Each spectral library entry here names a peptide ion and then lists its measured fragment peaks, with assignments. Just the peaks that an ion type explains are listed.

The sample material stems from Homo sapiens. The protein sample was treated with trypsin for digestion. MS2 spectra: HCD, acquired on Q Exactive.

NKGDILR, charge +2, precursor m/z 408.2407
158.09	8	y1-NH3
175.12	57	y1
243.15	8	b2
288.20	22	y2
342.71	24	y6-NH3++
351.22	44	y6++
401.29	40	y3
516.32	39	y4
573.34	100	y5
701.43	26	y6
Reliability: 0.90
Could also be: NGKDLIR (confidence 0.05)

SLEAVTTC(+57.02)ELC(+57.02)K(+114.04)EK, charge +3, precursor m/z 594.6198
102.06	4	E immonium
129.10	4	y1-H2O
130.09	4	y1-NH3
133.04	6	C(cam) immonium
143.12	5	int AV-CO
147.11	5	y1
171.11	4	int AV
173.09	4	int EA-CO
173.13	100	a2
175.11	3	int TT-CO
183.08	4	int EA-H2O
185.09	4	int TT-H2O
201.09	15	int EA
201.12	29	b2
203.10	3	int TT
258.15	3	y2-H2O
262.09	3	int TC(+57.02)
276.16	2	y2
282.15	3	int EAV-H2O
290.08	3	int C(+57.02)E
300.16	3	int EAV
330.17	5	b3
383.19	4	b4-H2O
401.20	3	b4
518.29	7	y3
532.22	3	int C(+57.02)K(+114.04)E
540.75	3	y7++
641.79	3	y9++
678.33	12	y4
791.41	8	y5
920.45	6	y6
1080.49	8	y7
1181.53	6	y8
1282.58	4	y9
Reliability: 0.99